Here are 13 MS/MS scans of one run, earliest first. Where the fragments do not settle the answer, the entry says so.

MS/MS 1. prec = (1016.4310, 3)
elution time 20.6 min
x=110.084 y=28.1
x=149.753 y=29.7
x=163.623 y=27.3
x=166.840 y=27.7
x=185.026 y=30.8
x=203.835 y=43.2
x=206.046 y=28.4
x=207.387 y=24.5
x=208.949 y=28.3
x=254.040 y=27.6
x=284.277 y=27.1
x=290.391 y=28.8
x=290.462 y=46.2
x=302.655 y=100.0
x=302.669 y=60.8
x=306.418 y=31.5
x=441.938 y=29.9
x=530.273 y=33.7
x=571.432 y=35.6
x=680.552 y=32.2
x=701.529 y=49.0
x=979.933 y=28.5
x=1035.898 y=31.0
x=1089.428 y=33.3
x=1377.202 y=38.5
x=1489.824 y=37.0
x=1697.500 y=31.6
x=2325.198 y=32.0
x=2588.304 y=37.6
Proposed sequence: unknown

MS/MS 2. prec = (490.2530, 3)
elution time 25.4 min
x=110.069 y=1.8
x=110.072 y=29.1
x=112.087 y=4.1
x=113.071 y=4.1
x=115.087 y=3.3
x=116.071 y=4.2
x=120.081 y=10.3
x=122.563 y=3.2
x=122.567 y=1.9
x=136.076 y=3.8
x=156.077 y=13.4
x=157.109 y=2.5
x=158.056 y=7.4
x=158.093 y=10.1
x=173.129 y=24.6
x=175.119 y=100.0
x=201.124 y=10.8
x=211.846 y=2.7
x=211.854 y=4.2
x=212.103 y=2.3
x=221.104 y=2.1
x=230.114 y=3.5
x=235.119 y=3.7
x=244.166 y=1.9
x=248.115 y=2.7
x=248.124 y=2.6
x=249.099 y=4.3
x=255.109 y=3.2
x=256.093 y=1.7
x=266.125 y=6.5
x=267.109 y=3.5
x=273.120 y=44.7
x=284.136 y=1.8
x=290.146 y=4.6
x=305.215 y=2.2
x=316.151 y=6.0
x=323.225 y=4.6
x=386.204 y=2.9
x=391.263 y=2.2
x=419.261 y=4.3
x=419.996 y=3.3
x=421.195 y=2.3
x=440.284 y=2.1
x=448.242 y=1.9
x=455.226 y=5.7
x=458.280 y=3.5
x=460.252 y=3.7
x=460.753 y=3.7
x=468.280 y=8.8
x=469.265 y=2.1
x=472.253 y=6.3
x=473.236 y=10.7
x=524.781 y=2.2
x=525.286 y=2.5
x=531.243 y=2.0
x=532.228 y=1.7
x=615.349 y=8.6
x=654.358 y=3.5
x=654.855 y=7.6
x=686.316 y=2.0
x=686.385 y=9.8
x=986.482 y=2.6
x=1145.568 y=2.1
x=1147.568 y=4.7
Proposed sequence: none found

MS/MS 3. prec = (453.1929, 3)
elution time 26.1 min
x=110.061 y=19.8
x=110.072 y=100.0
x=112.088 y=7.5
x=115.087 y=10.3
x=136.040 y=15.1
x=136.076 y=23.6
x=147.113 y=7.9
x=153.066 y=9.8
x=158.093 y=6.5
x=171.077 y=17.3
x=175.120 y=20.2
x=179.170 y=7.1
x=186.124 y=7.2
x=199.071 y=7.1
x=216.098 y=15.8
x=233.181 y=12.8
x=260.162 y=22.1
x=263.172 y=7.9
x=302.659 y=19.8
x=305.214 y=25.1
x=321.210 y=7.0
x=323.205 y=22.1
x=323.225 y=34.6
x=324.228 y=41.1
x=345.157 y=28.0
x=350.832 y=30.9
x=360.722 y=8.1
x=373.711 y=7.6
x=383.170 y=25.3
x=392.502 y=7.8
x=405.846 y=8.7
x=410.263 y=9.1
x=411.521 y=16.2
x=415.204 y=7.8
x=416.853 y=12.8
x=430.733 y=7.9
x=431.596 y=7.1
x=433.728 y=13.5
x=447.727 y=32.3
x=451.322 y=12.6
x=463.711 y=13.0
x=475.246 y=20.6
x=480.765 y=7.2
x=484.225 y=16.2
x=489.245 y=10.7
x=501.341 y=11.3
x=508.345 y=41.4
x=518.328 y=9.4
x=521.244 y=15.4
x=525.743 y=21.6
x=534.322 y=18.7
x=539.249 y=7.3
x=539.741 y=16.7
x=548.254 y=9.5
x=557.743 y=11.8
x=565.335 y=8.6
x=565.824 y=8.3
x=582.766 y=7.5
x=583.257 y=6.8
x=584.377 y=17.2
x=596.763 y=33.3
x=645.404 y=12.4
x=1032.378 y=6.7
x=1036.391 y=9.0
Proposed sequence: unknown

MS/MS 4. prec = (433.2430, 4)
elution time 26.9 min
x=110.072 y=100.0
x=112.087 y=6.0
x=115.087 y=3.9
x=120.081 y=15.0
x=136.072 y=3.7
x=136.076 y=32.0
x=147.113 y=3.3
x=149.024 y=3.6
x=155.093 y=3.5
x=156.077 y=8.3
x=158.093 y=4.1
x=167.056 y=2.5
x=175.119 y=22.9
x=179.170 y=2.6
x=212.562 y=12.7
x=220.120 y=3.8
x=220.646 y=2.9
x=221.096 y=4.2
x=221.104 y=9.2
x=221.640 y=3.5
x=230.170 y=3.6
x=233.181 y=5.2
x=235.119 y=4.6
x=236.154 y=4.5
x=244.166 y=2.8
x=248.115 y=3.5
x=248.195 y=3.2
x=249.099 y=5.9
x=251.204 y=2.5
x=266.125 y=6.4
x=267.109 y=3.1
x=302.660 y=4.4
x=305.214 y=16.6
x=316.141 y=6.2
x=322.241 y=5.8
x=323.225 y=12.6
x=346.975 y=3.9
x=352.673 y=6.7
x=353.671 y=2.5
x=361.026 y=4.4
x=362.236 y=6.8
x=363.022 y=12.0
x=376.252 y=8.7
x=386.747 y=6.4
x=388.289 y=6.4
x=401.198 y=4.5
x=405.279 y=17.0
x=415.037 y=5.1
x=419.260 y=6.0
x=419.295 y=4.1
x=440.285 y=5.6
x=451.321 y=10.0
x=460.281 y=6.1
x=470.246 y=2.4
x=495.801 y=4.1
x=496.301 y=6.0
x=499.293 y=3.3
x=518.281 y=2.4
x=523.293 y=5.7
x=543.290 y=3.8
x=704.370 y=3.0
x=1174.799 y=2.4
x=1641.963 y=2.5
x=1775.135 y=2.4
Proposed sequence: unknown

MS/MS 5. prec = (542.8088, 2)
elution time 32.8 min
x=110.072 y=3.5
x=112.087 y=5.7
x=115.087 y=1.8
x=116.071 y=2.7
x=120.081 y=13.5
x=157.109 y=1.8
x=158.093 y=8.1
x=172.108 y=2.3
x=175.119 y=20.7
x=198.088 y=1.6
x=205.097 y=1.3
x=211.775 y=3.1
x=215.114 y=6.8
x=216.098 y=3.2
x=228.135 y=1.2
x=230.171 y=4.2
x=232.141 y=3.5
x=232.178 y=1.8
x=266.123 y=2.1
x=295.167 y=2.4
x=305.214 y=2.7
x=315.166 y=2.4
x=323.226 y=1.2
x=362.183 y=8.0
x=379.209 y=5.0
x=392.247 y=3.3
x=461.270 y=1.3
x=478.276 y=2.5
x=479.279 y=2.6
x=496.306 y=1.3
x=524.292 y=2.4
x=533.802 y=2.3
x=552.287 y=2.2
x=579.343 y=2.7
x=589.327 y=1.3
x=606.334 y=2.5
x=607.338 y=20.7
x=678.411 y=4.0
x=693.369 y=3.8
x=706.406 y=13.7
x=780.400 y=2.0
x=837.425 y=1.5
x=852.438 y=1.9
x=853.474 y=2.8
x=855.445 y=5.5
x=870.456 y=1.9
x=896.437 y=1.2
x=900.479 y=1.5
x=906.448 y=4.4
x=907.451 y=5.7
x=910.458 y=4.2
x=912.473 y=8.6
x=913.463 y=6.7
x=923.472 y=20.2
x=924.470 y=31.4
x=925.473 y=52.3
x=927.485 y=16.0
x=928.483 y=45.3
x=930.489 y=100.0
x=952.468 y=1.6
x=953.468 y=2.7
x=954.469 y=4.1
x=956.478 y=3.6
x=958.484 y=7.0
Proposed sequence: [TMTpro]-SNLSFGR
How sure: very low
Explained peaks:
- y1, 175.119
- y2, 232.141
- y3, 379.209
- y6, 693.369
- b1, 392.247
- b4, 706.406
- b5, 853.474
- y1-H2O, 157.109
- y1-NH3, 158.093
- y2-NH3, 215.114
- y3-NH3, 362.183
- a4, 678.411
- precursor-H2O(2+), 533.802
- R-NH3 immonium, 112.087
- F immonium, 120.081
- intact tag, 305.214

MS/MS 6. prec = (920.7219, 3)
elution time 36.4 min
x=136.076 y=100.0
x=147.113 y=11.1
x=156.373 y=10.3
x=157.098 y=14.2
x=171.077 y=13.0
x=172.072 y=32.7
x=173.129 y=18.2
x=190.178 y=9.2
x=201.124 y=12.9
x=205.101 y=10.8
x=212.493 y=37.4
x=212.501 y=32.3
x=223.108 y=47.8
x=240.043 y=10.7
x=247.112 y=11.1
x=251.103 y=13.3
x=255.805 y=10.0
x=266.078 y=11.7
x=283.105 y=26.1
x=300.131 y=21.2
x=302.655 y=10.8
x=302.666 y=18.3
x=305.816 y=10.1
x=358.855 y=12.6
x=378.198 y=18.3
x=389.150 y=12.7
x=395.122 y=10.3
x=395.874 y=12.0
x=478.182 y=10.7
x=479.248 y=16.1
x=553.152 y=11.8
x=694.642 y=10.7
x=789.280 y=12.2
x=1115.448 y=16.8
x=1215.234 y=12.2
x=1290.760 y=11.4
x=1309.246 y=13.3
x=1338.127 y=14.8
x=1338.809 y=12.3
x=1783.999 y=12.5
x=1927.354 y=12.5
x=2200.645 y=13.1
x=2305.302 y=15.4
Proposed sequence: unknown

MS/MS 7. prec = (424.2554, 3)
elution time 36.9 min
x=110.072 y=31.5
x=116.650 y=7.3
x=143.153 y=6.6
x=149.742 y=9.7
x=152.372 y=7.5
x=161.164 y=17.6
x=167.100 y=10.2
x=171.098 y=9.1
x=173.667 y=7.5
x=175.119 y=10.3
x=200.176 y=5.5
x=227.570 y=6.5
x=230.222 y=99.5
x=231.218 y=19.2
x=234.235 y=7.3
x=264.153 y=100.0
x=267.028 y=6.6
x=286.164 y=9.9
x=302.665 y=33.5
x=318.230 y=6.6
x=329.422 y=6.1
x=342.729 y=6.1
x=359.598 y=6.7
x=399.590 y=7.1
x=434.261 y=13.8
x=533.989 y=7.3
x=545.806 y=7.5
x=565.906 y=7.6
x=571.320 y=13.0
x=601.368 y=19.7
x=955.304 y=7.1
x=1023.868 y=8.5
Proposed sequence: no confident match

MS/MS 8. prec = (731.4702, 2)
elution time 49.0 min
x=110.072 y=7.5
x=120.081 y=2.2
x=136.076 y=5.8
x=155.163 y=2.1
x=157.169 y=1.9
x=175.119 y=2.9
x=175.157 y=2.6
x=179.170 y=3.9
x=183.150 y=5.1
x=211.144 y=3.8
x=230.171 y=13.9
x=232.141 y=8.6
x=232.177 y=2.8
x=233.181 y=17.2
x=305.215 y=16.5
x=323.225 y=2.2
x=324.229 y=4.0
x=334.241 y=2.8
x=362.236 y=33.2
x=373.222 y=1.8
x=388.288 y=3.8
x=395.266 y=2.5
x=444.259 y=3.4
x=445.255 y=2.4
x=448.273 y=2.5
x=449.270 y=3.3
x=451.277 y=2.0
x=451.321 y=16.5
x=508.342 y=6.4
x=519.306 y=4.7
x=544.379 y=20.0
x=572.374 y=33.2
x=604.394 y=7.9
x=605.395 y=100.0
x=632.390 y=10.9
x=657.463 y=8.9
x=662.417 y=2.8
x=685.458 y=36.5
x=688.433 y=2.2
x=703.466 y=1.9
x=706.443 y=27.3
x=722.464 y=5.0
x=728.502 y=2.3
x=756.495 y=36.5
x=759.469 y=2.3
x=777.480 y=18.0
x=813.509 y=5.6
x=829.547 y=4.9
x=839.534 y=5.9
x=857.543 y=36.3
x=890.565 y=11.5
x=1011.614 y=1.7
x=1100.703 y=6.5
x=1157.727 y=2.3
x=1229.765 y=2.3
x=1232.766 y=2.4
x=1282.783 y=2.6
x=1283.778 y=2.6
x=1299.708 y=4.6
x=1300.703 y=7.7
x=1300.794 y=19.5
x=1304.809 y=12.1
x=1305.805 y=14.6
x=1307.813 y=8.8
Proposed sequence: [TMTpro]-GPILATPGK[TMTpro]
How sure: very high
Theoretical neutral mass: 1460.9212 Da | Share of listed intensity explained: 69% | From protein: Treacle protein (Tcof1, O08784) | Position in protein: 319-327
Explained peaks:
- y1, 451.321
- y2, 508.342
- y3, 605.395
- y4, 706.443
- y5, 777.480
- y6, 890.565
- y8, 1100.703
- b1, 362.236
- b3, 572.374
- b4, 685.458
- b5, 756.495
- b6, 857.543
- b8, 1011.614
- y4-H2O, 688.433
- y5-H2O, 759.469
- b6-H2O, 839.534
- a1, 334.241
- a3, 544.379
- a4, 657.463
- a5, 728.502
- a6, 829.547
- precursor-H2O(2+), 722.464
- internal-PI-CO, 183.150
- internal-PI, 211.144
- internal-PIL, 324.229
- internal-PILA, 395.266
- intact tag, 305.215

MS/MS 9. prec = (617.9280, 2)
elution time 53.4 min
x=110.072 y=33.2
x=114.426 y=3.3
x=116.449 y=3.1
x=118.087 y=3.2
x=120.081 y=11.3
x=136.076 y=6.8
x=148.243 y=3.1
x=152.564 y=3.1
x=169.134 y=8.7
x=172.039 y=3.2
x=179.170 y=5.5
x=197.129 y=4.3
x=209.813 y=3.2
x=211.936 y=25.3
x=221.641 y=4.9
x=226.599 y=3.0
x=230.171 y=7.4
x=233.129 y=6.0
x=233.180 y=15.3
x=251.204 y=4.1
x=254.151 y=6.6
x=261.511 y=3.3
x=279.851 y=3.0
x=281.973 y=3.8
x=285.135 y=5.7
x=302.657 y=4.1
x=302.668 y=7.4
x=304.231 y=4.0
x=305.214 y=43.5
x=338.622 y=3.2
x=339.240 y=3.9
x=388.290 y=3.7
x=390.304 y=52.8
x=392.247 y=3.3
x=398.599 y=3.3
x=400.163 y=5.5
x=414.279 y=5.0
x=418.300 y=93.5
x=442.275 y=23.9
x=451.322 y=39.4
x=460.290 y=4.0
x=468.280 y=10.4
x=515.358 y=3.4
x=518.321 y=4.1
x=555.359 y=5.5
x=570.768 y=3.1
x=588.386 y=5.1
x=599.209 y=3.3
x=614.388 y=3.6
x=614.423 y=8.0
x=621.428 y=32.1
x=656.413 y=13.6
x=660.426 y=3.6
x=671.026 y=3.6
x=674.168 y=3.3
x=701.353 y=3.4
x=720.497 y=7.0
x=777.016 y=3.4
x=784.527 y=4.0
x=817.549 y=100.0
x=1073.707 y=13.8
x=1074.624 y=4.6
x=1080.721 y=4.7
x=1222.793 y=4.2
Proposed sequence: no reliable match

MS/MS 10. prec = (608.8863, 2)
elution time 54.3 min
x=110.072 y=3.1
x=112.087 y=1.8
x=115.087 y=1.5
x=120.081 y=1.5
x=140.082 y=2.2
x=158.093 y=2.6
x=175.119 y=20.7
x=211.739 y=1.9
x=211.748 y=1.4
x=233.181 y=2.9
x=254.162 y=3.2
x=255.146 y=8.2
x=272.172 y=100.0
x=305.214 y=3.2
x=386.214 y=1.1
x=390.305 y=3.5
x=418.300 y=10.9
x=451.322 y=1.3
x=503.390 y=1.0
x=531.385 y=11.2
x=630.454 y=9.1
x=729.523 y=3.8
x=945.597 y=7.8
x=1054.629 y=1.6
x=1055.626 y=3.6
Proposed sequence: [TMTpro]-LLVVTDPR
How sure: very high
Theoretical neutral mass: 1215.7512 Da | Share of listed intensity explained: 89% | From protein: Small ribosomal subunit protein uS2 (Rpsa, P14206) | Position in protein: 121-128
Explained peaks:
- y1, 175.119
- y2, 272.172
- b1, 418.300
- b2, 531.385
- b3, 630.454
- b4, 729.523
- b6, 945.597
- y1-NH3, 158.093
- y2-H2O, 254.162
- y2-NH3, 255.146
- a1, 390.305
- a2, 503.390
- R-NH3 immonium, 112.087
- intact tag, 305.214

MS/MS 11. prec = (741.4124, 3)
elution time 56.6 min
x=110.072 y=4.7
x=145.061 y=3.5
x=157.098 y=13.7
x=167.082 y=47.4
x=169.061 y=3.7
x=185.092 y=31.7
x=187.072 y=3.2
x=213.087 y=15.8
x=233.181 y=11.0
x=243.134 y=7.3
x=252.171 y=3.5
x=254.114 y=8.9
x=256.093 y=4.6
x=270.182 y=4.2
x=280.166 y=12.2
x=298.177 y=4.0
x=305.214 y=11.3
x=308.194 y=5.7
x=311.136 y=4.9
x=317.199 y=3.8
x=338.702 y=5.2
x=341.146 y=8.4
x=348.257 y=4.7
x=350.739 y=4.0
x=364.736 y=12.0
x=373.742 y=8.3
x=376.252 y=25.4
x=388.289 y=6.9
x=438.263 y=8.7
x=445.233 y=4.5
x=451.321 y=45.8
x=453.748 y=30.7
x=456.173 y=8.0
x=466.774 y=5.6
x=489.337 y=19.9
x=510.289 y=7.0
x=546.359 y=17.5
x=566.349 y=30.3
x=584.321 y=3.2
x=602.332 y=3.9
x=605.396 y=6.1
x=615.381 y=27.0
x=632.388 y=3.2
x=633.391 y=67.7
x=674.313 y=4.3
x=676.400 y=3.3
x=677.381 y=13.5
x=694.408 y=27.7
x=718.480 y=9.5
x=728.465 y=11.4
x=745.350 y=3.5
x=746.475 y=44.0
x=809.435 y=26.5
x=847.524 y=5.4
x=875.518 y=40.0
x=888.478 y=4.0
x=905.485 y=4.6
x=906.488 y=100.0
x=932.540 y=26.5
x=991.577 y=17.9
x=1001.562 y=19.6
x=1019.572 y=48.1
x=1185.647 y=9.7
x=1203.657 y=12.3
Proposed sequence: [TMTpro]-ALGSLEGSPSLPDQDK[TMTpro]
How sure: very high
Theoretical neutral mass: 2221.2087 Da | Share of listed intensity explained: 88% | From protein: A-kinase anchor protein 12 (Akap12, Q9WTQ5) | Position in protein: 1348-1363
Explained peaks:
- y1, 451.321
- y2, 566.349
- y3, 694.408
- y4, 809.435
- y5, 906.488
- y5(2+), 453.748
- y6(2+), 510.289
- y8(2+), 602.332
- b1, 376.252
- b2, 489.337
- b3, 546.359
- b4, 633.391
- b5, 746.475
- b6, 875.518
- b7, 932.540
- b8, 1019.572
- b10, 1203.657
- y3-H2O, 676.400
- y3-NH3, 677.381
- y3-H2O(2+), 338.702
- y5-H2O, 888.478
- y5-NH3(2+), 445.233
- b4-H2O, 615.381
- b5-H2O, 728.465
- b8-H2O, 1001.562
- b10-H2O, 1185.647
- a1, 348.257
- a4, 605.396
- a5, 718.480
- a6, 847.524
- a8, 991.577
- internal-GS, 145.061
- internal-SP-CO, 157.098
- internal-SP-H2O, 167.082
- internal-EG-H2O, 169.061
- internal-SP, 185.092
- internal-EG, 187.072
- internal-PD, 213.087
- internal-LE, 243.134
- internal-PSL-H2O, 280.166
- internal-PSL, 298.177
- internal-PDQ, 341.146
- internal-PDQD, 456.173
- intact tag, 305.214

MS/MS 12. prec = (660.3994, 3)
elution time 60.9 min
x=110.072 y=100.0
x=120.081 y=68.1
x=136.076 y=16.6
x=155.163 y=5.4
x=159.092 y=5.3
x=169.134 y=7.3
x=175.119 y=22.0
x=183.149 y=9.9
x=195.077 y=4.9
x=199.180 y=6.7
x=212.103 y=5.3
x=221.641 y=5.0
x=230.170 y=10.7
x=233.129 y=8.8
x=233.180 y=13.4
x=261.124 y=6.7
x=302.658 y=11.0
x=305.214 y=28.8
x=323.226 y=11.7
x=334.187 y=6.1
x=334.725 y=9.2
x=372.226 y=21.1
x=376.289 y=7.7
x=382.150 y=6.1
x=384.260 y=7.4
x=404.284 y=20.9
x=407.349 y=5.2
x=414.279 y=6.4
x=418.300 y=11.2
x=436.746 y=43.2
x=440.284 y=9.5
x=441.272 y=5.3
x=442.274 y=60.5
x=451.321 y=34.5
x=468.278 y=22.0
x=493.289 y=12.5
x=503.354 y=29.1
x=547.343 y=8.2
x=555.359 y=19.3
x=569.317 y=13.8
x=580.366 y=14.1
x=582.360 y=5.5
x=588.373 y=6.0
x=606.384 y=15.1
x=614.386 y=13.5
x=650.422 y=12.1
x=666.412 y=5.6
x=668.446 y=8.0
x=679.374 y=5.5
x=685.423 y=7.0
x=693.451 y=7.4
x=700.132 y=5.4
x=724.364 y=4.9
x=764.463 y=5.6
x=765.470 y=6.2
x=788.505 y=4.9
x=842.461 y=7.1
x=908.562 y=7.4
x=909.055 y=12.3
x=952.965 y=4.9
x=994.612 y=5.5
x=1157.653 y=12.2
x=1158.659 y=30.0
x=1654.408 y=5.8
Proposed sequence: [TMTpro]-LSTHELTSLLEK[TMTpro]
How sure: high
Theoretical neutral mass: 1978.1596 Da | Share of listed intensity explained: 33%
Explained peaks:
- y1, 451.321
- y2, 580.366
- y3, 693.451
- y6, 994.612
- b1, 418.300
- b3, 606.384
- b4(2+), 372.226
- b5(2+), 436.746
- b6(2+), 493.289
- b3-H2O, 588.373
- H immonium, 110.072
- intact tag, 305.214

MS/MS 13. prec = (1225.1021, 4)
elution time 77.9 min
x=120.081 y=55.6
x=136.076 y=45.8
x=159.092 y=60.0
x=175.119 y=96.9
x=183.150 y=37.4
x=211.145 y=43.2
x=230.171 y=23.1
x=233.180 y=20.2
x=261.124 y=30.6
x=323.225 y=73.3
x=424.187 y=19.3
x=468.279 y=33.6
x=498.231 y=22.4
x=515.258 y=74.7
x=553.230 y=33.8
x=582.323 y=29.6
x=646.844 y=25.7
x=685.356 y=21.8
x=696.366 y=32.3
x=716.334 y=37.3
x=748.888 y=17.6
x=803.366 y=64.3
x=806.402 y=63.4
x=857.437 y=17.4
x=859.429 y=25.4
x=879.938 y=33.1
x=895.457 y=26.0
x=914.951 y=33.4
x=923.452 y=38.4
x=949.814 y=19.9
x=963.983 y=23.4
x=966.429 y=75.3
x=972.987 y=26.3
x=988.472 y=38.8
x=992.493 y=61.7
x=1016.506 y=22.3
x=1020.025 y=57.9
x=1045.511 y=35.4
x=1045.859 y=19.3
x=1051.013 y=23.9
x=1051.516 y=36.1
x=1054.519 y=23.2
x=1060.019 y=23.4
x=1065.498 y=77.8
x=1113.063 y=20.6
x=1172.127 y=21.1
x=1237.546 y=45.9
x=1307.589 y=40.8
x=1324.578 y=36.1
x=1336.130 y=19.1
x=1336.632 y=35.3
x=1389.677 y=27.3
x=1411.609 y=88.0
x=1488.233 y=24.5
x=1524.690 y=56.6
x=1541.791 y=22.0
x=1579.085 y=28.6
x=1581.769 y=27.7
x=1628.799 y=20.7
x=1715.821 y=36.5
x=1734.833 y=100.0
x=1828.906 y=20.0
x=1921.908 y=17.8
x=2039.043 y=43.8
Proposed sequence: unassigned

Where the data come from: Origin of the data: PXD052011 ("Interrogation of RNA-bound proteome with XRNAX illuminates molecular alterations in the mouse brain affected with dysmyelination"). The sample under study is from Mus musculus. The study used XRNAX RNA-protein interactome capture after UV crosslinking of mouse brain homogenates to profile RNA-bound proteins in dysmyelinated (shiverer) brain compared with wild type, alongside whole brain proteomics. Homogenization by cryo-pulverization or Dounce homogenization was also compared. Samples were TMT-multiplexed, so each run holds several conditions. Sample conditions: material: whole brain. Proteins were proteolysed with trypsin. Mass spectrometer: Q Exactive HF-X. Fragmentation method: HCD.